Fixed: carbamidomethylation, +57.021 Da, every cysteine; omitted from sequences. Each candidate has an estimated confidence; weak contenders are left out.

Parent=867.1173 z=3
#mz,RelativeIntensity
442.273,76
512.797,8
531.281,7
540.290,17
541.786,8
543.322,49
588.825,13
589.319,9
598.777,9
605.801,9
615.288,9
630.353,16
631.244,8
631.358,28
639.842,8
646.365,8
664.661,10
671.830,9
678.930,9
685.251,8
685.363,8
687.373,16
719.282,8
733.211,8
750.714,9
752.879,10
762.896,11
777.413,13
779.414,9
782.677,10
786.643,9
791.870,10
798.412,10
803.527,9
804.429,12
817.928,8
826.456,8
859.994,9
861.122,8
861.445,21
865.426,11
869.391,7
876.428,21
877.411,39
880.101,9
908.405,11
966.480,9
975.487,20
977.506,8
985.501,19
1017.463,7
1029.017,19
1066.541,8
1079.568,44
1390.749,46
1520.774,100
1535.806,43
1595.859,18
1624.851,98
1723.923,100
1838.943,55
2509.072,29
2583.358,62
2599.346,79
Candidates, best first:
1. KPGEEIPAGSLPLTYAVDMSTPVAR, highly likely, 90%
PTMs: none
Chemical formula: C115H187N29O37S
Mass error: -2.4 ppm
Explained intensity: 64%
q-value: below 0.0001
Taxon: Akkermansia muciniphila
Measured neutral mass: 2598.330 Da
Ion assignments:
442.273  y(4)
531.281  b(11)-H2O^2
540.290  b(11)^2
543.322  y(5)
630.353  y(6)
687.373  b(14)-NH3^2
777.413  b(15)^2
804.429  b(8)-H2O
861.122  precursor-H2O^3
861.445  precursor-NH3^3
876.428  y(8)
966.480  b(10)
975.487  y(9)
985.501  b(19)^2
1029.017  b(20)^2
1079.568  b(11)
1390.749  b(14)
1520.774  y(14)
1535.806  b(15)-H2O
1624.851  b(16)
1723.923  b(17)
1838.943  b(18)
2599.346  precursor

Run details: Source species: Akkermansia muciniphila ATCC BAA-835. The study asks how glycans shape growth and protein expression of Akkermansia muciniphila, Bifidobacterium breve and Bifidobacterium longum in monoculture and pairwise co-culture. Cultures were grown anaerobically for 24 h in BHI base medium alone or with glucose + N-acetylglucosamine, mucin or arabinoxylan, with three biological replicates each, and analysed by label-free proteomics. Experimental condition: strain: ATCC BAA-835; treatment: monoculture; medium: BHI base medium; material: cell pellet; time: 24 h. For digestion, trypsin was used. What were the spectra measured on? timsTOF Pro.